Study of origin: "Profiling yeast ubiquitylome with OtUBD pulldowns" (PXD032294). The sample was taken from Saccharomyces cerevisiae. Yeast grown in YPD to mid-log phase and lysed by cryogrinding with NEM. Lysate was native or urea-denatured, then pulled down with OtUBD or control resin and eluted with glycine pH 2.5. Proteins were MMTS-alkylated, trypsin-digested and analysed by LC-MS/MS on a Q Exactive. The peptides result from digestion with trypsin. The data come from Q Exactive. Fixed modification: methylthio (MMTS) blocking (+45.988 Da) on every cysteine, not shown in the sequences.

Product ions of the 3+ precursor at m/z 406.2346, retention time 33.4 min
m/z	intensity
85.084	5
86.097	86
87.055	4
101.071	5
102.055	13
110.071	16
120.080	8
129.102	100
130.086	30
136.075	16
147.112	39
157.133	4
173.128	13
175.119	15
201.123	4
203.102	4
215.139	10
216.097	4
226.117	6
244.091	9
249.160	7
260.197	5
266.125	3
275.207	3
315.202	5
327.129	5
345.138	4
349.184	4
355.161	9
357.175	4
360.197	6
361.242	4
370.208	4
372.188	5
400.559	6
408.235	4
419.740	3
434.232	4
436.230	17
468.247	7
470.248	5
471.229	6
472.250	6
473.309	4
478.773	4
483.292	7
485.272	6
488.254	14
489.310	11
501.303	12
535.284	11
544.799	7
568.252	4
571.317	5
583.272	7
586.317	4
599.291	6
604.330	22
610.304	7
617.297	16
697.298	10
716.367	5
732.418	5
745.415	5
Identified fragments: y1 = 147.112, y2 = 260.197, y3 = 361.242, y6 = 604.330, y7 = 732.418, y10 2+ = 544.799, b3 = 372.188, b4 = 485.272, y1-H2O = 129.102, y1-NH3 = 130.086, y6-H2O = 586.317, y9-H2O 2+ = 478.773, b2-NH3 = 226.117, b3-NH3 = 355.161, b4-NH3 = 468.247, b9-H2O 2+ = 470.248, prec-NH3 3+ = 400.559, internal DGA = 244.091, internal DGAT = 345.138, internal NEL = 357.175, immonium L/I = 86.097, immonium N = 87.055, immonium E = 102.055
Interpretation: KNELKDGATIK
Posterior probability: 99%
Modified residues: none | Elemental formula: C52H93N15O18 | Calculated monoisotopic mass: 1215.6823 Da | Precursor mass error: -0.3 ppm | Matched intensity: 56% | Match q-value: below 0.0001 | Protein: DNA-directed RNA polymerase I subunit RPA12 (RPA12, P32529) | Protein positions: 73-83 | Species: Saccharomyces cerevisiae | Observed mass: 1215.682 Da | Order not shown by the fragments: N2-E3, D6-A8